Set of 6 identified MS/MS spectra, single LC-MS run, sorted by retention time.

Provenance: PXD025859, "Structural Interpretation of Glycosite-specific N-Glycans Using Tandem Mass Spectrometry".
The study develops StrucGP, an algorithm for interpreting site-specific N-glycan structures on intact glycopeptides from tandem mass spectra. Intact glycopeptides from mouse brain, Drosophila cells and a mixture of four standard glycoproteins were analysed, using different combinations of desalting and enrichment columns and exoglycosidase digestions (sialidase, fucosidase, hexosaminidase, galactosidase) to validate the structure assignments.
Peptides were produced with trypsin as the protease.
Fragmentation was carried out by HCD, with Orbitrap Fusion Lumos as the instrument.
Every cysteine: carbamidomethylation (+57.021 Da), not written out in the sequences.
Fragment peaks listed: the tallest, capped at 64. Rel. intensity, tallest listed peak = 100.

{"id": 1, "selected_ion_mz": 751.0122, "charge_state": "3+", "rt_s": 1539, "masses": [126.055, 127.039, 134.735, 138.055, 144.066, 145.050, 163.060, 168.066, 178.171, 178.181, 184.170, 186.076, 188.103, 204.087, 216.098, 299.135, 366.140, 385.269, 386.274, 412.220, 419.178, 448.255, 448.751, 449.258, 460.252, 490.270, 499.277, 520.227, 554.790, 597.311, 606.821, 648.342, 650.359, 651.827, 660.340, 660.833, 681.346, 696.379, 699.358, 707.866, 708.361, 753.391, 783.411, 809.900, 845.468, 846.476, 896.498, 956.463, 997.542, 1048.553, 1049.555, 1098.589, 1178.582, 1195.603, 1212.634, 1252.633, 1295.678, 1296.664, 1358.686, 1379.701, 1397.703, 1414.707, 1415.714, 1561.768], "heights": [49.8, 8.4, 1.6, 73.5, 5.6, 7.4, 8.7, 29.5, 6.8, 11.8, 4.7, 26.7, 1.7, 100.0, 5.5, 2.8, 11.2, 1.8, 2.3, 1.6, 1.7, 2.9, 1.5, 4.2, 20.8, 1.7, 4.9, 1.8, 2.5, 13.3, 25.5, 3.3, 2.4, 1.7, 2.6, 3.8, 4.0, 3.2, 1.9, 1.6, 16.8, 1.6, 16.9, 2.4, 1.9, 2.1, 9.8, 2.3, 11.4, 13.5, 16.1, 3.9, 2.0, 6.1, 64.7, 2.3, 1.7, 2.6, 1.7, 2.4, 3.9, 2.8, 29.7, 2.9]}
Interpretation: N[+1038.3751]TTISVHPSTR, probability 90%
Peak assignments: 204.087 -> ox HexNAc, 138.055 -> ox HexNAc fragment, 1212.634 -> Y0, 1415.714 -> Y1, 168.066 -> ox HexNAc-2H2O, 186.076 -> ox HexNAc-H2O, 606.821 -> Y0++, 460.252 -> y4, 783.411 -> y7, 708.361 -> Y1++, 597.311 -> y5, 997.542 -> y9, 366.140 -> ox HexHexNAc, 896.498 -> y8, 144.066 -> ox HexNAc fragment, 216.098 -> b2, 499.277 -> y9++, 1098.589 -> y10, 696.379 -> y6, 1561.768 -> Y1+Fuc, 299.135 -> b3-H2O, 809.900 -> Y2++, 188.103 -> a2, 490.270 -> y9-H2O++, 753.391 -> b7, 412.220 -> b4-H2O, 448.751 -> y8++

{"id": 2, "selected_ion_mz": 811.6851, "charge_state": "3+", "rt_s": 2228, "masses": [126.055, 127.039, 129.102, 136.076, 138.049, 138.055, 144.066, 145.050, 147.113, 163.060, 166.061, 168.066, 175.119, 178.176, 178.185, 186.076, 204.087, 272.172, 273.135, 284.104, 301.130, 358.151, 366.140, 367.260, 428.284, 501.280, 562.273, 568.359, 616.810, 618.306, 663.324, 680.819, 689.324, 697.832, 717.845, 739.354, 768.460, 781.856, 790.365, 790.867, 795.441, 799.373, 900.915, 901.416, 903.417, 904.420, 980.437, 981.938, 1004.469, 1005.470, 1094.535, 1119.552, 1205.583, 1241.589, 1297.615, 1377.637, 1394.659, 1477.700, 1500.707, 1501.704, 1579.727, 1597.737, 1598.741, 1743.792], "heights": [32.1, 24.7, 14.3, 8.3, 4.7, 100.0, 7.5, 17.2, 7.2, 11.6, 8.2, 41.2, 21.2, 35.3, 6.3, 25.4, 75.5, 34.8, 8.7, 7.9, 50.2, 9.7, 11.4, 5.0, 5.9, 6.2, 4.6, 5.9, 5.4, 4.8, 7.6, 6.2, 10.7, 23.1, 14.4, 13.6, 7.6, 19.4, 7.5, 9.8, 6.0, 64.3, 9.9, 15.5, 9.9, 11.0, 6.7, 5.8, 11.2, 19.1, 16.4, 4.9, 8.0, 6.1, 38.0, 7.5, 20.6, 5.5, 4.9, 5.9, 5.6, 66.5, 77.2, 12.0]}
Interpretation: YHGFLN[+1038.3751]TSYHR, probability 90%
Peak assignments: 138.055 -> ox HexNAc fragment, 1598.741 -> Y1 M+1, 204.087 -> ox HexNAc, 1597.737 -> Y1, 799.373 -> Y1++, 301.130 -> b2, 168.066 -> ox HexNAc-2H2O, 186.076 -> ox HexNAc-H2O, 697.832 -> Y0++, 175.119 -> y1, 1394.659 -> Y0, 1094.535 -> y9, 901.416 -> Y2++ M+1, 1743.792 -> Y1+Fuc, 366.140 -> ox HexHexNAc, 900.915 -> Y2++, 358.151 -> b3, 273.135 -> a2, 136.076 -> Imm-Y, 663.324 -> y5, 144.066 -> ox HexNAc fragment, 981.938 -> Y3++, 618.306 -> b5, 562.273 -> y4

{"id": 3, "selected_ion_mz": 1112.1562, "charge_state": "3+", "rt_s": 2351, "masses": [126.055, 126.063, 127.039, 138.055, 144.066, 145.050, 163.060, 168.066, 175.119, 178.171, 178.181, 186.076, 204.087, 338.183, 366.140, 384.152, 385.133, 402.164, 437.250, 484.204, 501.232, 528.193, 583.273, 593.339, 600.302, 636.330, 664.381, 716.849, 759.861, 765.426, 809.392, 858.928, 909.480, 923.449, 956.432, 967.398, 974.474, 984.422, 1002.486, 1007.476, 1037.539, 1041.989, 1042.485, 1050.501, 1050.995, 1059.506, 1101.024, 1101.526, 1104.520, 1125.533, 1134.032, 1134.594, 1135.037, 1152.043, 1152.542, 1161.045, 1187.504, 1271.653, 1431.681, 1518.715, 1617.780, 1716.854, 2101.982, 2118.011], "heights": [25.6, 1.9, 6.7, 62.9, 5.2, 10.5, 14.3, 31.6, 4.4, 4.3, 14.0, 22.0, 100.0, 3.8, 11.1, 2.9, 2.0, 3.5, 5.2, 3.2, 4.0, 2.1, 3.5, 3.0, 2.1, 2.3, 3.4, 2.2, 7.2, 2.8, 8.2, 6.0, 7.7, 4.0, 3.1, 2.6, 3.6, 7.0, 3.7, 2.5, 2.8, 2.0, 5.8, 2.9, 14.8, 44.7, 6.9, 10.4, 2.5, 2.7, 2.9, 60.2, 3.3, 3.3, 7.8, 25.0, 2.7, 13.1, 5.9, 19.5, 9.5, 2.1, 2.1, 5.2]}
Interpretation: NGTEVVSCHPQGSTAGVVYR, glycosylated (about 1216 Da of glycan, composition uncertain), probability 90%
Peak assignments: 204.087 -> ox HexNAc, 138.055 -> ox HexNAc fragment, 1134.594 -> y11, 1059.506 -> Y0++, 168.066 -> ox HexNAc-2H2O, 1161.045 -> Y1++, 186.076 -> ox HexNAc-H2O, 1518.715 -> y14, 1271.653 -> y12, 366.140 -> ox HexHexNAc, 1617.780 -> y15, 809.392 -> y15++, 909.480 -> y9, 759.861 -> y14++, 984.422 -> b9, 858.928 -> y16++, 1431.681 -> y13, 437.250 -> y3, 144.066 -> ox HexNAc fragment, 2118.011 -> Y0, 175.119 -> y1, 923.449 -> y17++, 501.232 -> b5, 338.183 -> y2, 1002.486 -> y19++, 402.164 -> b4, 583.273 -> b6-NH3, 664.381 -> y6, 484.204 -> b5-NH3, 956.432 -> a9, 593.339 -> y5, 384.152 -> b4-H2O, 765.426 -> y7, 1037.539 -> y10, 967.398 -> b9-NH3, 636.330 -> y12++, 1716.854 -> y16, 528.193 -> ox Hex2HexNAc, 600.302 -> b6, 385.133 -> b4-NH3

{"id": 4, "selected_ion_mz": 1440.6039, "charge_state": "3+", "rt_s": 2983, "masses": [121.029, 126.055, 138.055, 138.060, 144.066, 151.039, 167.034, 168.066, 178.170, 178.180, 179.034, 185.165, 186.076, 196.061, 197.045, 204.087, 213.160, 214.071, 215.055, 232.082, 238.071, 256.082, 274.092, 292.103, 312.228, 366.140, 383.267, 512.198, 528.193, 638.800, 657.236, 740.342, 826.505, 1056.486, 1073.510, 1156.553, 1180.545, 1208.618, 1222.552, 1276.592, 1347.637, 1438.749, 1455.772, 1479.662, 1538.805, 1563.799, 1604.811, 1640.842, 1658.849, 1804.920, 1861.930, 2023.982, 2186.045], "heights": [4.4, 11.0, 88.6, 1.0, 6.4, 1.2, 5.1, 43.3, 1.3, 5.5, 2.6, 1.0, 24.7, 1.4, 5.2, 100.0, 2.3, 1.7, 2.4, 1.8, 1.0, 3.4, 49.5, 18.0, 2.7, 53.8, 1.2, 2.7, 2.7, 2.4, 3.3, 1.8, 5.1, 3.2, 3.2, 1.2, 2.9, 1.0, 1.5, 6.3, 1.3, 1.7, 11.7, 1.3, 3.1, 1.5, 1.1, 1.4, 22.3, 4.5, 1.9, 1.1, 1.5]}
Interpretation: VLVAPPSEEANTTK, glycosylated (about 2864 Da of glycan, composition uncertain), probability 90%
Peak assignments: 204.087 -> ox HexNAc, 138.055 -> ox HexNAc fragment, 366.140 -> ox HexHexNAc, 168.066 -> ox HexNAc-2H2O, 186.076 -> ox HexNAc-H2O, 1658.849 -> Y1, 1455.772 -> Y0, 144.066 -> ox HexNAc fragment, 1804.920 -> Y1+Fuc, 1073.510 -> y10, 1056.486 -> y10-NH3, 312.228 -> b3, 512.198 -> ox HexHexNAcFuc, 528.193 -> ox Hex2HexNAc, 213.160 -> b2, 1861.930 -> Y2, 2186.045 -> Y4, 383.267 -> b4, 2023.982 -> Y3, 1208.618 -> b12, 185.165 -> a2

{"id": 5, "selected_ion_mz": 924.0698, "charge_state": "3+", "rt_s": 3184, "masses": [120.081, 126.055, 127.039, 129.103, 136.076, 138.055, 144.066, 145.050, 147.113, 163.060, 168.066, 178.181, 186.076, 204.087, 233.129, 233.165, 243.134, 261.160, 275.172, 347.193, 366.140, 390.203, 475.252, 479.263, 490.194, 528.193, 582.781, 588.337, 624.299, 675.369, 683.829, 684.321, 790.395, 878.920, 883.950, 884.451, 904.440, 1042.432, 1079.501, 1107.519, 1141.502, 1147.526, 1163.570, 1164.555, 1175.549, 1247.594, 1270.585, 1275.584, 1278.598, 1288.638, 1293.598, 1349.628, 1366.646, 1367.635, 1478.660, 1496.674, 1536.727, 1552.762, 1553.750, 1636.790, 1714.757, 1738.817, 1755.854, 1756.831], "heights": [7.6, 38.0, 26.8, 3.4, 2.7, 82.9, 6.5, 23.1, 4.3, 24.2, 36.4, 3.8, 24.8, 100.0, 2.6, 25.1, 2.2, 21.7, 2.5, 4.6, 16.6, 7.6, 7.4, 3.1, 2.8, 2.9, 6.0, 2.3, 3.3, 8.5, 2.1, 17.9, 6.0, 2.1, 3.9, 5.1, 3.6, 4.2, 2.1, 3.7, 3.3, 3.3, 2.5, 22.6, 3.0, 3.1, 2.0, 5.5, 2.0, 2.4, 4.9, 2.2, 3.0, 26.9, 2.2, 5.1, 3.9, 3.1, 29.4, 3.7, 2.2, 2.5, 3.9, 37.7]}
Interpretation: FLEPYN[+1216.4229]DSIQAQK via the M+1 peak, probability 90%
Peak assignments: 204.087 -> ox HexNAc, 138.055 -> ox HexNAc fragment, 168.066 -> ox HexNAc-2H2O, 233.165 -> a2, 186.076 -> ox HexNAc-H2O, 261.160 -> b2, 366.140 -> ox HexHexNAc, 120.081 -> Imm-F, 390.203 -> b3, 144.066 -> ox HexNAc fragment, 1275.584 -> y11-NH3, 147.113 -> y1, 1755.854 -> Y1, 129.103 -> y1-H2O, 1552.762 -> Y0, 528.193 -> ox Hex2HexNAc, 490.194 -> int PYND, 136.076 -> Imm-Y, 275.172 -> y2, 1163.570 -> y10, 243.134 -> int LE, 1079.501 -> b9, 1278.598 -> b11

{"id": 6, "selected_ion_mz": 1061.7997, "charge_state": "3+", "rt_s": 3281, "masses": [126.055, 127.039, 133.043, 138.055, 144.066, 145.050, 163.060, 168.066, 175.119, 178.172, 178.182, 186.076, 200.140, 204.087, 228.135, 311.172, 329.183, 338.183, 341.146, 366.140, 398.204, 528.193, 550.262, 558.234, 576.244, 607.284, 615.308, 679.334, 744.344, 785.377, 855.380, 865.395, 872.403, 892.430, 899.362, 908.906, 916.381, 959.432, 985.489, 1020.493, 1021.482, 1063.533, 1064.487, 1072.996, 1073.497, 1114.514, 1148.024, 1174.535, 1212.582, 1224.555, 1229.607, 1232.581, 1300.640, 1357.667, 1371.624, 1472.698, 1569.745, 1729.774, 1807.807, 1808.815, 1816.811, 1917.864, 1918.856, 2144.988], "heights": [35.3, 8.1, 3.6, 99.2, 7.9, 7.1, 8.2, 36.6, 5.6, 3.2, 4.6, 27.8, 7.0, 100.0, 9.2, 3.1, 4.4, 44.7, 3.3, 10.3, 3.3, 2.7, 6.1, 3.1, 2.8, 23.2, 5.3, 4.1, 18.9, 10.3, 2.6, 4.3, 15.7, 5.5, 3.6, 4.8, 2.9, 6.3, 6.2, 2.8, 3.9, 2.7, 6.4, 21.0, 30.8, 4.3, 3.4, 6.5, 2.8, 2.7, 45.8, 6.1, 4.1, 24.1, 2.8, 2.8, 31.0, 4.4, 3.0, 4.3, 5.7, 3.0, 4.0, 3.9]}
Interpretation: NLTSCPDGAPFIQHGPDYR with an N-glycan of about 1038 Da, composition not settled, probability 90%
Peak assignments: 204.087 -> ox HexNAc, 138.055 -> ox HexNAc fragment, 1229.607 -> y10, 338.183 -> y2, 168.066 -> ox HexNAc-2H2O, 1569.745 -> y14, 1073.497 -> Y0++ M+1, 186.076 -> ox HexNAc-H2O, 1357.667 -> y12, 607.284 -> y5, 1072.996 -> Y0++, 744.344 -> y6, 872.403 -> y7, 785.377 -> y14++, 366.140 -> ox HexHexNAc, 228.135 -> b2, 144.066 -> ox HexNAc fragment, 200.140 -> a2, 1174.535 -> Y1++, 959.432 -> y17++, 985.489 -> y8, 550.262 -> y4, 1816.811 -> y16, 175.119 -> y1, 615.308 -> y10++, 908.906 -> y16++, 1729.774 -> y15, 329.183 -> b3, 865.395 -> y15++, 1808.815 -> b17 M+1, 1300.640 -> y11, 679.334 -> y12++, 1918.856 -> y17 M+1, 2144.988 -> Y0, 899.362 -> b9-NH3, 133.043 -> Imm-C(cam), 341.146 -> int PDGA, 398.204 -> b4-H2O, 311.172 -> b3-H2O, 558.234 -> b5-H2O, 1807.807 -> b17, 1917.864 -> y17, 916.381 -> b9, 1472.698 -> y13, 576.244 -> b5, 1212.582 -> y10-NH3, 528.193 -> ox Hex2HexNAc, 855.380 -> y7-NH3